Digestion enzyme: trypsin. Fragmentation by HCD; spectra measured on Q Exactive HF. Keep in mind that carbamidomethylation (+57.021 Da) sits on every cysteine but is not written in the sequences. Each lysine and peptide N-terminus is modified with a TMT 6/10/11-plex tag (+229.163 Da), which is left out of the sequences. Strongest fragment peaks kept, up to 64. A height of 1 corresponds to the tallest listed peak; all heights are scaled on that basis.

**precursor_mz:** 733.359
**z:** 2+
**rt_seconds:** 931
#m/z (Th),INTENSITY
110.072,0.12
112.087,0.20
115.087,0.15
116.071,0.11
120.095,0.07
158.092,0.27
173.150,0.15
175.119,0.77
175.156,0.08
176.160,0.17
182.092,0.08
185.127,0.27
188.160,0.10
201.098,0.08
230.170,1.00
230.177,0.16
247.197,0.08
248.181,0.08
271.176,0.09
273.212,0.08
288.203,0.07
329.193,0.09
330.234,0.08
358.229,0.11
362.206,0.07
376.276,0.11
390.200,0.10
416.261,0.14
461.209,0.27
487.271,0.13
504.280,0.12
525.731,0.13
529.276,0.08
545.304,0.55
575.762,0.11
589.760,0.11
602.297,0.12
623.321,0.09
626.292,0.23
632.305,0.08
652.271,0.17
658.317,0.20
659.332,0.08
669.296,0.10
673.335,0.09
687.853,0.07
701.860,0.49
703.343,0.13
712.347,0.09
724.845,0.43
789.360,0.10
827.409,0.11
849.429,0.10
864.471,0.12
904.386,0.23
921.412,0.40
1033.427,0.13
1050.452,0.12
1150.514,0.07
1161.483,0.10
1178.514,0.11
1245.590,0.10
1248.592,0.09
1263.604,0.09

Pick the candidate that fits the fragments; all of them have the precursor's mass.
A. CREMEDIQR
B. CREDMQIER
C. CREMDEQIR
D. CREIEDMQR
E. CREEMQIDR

Option C. Matches among the b and y ions: 5 for A, 5 for B, 11 for C, 2 for D and 2 for E.

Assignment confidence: confident
Labelled peaks:
  112.087 imm(R-NH3)
  158.092 y(1)-NH3
  175.119 y(1)
  230.170 tag ion
  271.176 y(2)-NH3
  288.203 y(2)
  362.206 a(1)
  390.200 b(1)
  416.261 y(3)
  461.209 b(5)^2
  525.731 b(6)^2
  529.276 b(2)-NH3
  545.304 y(4)
  589.760 b(7)^2
  658.317 b(3)-NH3
  724.845 p-NH3^2
  789.360 b(4)-NH3
  904.386 b(5)-NH3
  921.412 b(5)
  1033.427 b(6)-NH3
  1050.452 b(6)
  1150.514 a(7)
  1161.483 b(7)-NH3
  1178.514 b(7)